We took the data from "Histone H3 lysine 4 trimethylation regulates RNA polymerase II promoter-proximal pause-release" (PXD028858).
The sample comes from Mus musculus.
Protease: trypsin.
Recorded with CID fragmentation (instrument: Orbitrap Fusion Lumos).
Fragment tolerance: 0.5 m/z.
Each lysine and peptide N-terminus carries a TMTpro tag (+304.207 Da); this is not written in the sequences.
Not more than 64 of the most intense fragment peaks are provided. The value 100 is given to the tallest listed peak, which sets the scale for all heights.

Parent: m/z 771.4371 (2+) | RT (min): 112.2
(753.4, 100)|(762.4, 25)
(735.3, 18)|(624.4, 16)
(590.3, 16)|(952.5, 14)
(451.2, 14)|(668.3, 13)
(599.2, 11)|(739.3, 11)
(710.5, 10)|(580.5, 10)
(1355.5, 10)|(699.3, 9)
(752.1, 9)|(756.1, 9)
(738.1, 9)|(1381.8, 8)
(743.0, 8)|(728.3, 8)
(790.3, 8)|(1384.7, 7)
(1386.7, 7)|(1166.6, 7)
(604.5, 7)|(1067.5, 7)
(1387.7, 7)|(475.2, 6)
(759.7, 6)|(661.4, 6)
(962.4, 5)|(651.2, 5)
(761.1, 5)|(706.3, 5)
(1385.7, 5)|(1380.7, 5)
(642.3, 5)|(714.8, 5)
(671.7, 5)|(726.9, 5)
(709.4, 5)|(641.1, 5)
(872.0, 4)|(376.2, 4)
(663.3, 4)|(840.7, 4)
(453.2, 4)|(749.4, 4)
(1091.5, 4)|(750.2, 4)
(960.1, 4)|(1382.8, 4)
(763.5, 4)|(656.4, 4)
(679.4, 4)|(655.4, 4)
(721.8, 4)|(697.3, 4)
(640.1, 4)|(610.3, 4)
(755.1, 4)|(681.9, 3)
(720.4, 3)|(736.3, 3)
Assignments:
376.2  b1
451.2  y1
475.2  b2
580.5  y2
590.3  b3
651.2  y3
661.4  b4
735.3  y4-NH3
736.3  y4-NH3 13C
752.1  y4
762.4  p-H2O++
790.3  b5
952.5  y6
962.4  b7
1067.5  y7
1091.5  b8
1166.6  y8
Sequence: AVDAETAEK (99%)
PTMs: only the fixed ones; Elemental formula: C54[13C]14H114N12[15N]4O23; Theoretical neutral mass: 1540.8594 Da; Precursor mass error: +0.2 ppm; Intensity explained: 30%; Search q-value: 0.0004; Organism: Streptococcus sp.; Neutral mass: 1540.860 Da